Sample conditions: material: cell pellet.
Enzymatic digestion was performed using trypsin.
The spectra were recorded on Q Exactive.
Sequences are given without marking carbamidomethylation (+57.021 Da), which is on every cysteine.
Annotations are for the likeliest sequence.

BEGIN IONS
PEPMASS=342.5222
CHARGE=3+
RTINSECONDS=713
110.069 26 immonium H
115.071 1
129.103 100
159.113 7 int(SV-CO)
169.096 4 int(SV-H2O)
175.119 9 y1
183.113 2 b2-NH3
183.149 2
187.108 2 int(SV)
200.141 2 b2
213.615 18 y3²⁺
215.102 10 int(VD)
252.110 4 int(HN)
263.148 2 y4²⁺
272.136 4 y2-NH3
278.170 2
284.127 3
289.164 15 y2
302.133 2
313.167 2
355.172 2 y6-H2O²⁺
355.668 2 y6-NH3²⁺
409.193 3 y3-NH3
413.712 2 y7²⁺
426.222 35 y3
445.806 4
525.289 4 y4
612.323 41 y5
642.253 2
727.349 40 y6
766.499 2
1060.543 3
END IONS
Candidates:
1) AKVDSVHNR: 0.98
PTMs: none | Calculated mass: 1024.5414 Da | Precursor neutral mass: 1024.545 Da | Residues whose order the peaks leave open: A1-K2